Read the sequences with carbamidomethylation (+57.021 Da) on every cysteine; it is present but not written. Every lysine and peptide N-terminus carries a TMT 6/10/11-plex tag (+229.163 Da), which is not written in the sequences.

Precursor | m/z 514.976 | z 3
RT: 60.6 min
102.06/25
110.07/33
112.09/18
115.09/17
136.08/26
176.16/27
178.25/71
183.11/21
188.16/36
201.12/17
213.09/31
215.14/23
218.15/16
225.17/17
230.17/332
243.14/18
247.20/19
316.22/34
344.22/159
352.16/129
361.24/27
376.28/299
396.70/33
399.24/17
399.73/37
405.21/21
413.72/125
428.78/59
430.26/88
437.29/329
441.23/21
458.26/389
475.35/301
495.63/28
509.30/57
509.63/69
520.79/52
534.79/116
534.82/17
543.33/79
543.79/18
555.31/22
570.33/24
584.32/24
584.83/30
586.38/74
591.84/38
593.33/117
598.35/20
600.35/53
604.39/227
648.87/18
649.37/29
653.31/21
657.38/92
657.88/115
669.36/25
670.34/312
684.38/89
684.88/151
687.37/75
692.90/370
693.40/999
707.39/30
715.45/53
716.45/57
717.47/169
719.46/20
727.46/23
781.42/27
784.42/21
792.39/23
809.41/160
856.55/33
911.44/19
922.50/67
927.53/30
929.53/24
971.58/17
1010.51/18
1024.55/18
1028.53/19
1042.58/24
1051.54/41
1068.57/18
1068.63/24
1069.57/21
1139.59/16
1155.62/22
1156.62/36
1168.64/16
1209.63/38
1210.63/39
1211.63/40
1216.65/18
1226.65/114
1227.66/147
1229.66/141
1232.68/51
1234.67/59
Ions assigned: 376.28 (y1+ +K); 475.35 (y2+ +V); 604.39 (y3+ +E); 717.47 (y4+ +L); 437.29 (y5++ +R); 543.33 (y7++ +PD); 600.35 (y8++ +N); 344.22 (b1+ +N); 458.26 (b2+ +N); 555.31 (b3+ +P); 670.34 (b4+ +D); 413.72 (b5++ +R); 1068.57 (b7+ +LE); 534.79 (b7++); 584.32 (b8++ +V); 586.38 (y3-H2O+); 856.55 (y5-NH3+); 428.78 (y5-NH3++); 971.58 (y6-NH3+); 1068.63 (y7-NH3+); 534.82 (y7-NH3++); 591.84 (y8-NH3++); 441.23 (b2-NH3+); 653.31 (b4-NH3+); 809.41 (b5-NH3+); 405.21 (b5-NH3++); 922.50 (b6-NH3+); 1051.54 (b7-NH3+); 316.22 (a1+); 430.26 (a2+); 509.30 (parent-NH3+++); 213.09 (int PD); 215.14 (int LE-CO); 243.14 (int LE); 399.24 (int RLE); 102.06 (imm. E); 112.09 (imm. R-NH3); 230.17 (tag ion); 509.63 (parent-NH3+++ isotope); 584.83 (b8++ isotope); 1069.57 (b7+ isotope)
Top candidate: NNPDRLEVK - 0.99
Mods: only the fixed ones | Elemental formula: C61[13C]8H117N17[15N]2O20 | Calculated monoisotopic mass: 1541.8931 Da | Intensity explained: 51% | Backbone bonds with an ion: 8 of 8 | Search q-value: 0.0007 | From protein: Large ribosomal subunit protein bL33 (rpmG, Q250Q1) | Protein positions: 25-33 | Organism: Desulfitobacterium hafniense | Order not fixed by the main ion series: none

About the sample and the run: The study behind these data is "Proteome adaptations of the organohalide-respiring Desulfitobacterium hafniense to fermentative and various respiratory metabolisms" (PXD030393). Organism: Desulfitobacterium hafniense DCB-2. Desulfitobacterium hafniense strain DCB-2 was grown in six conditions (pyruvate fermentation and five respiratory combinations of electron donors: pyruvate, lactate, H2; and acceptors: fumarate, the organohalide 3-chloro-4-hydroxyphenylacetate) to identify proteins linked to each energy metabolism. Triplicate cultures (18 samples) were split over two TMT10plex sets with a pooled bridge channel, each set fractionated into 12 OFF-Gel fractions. Recorded for this sample: strain: DCB-2; material: cells; extract: OFF-Gel peptide fraction; fraction: 08. Digestion enzyme: trypsin. Instrument used: Orbitrap Fusion Lumos. Fragmentation used: HCD.